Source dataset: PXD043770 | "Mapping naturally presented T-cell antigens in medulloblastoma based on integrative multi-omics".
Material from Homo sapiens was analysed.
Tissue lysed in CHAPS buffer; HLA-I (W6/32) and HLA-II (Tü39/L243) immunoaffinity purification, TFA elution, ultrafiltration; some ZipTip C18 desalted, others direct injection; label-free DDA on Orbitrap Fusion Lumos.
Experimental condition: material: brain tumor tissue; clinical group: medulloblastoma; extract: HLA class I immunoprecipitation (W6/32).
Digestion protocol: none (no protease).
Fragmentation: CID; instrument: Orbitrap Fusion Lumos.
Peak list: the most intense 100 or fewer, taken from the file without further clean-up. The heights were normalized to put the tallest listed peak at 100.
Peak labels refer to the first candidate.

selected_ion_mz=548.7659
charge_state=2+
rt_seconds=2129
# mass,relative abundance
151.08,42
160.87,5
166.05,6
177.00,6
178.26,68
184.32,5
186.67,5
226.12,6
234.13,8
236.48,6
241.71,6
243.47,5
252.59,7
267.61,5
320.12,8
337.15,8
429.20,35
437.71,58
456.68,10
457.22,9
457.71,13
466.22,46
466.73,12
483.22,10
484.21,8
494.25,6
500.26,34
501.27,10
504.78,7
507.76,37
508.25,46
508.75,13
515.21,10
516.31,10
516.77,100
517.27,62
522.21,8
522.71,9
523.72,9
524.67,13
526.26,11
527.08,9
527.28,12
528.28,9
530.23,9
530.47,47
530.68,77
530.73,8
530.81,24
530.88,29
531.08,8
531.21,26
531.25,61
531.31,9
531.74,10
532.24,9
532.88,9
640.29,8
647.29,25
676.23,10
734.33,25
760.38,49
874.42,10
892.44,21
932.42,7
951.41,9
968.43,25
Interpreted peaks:
* 516.77 = precursor-64(2+)
* 517.27 = precursor-64(2+) isotope
* 437.71 = b(7)(2+)
* 760.38 = b(6)
* 466.22 = b(8)(2+)
* 429.20 = b(7)-17(2+)
* 500.26 = b(4)
* 734.33 = y(6)
* 647.29 = b(5)
* 968.43 = y(8)
* 457.71 = b(8)-17(2+)
* 466.73 = b(8)(2+) isotope
* 501.27 = b(4) isotope
* 874.42 = b(7)
* 457.22 = b(8)-18(2+)
* 320.12 = y(3)-17
* 337.15 = y(3)
Top candidate: KYAHM[Oxidation]INGF
ID confidence: very strong
Modifications: oxidation on M5
Monoisotopic mass: 1095.5172 Da
Mass error: +0.1 ppm
Intensity explained: 40%
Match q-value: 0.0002
Species: Homo sapiens
Precursor neutral mass: 1095.517 Da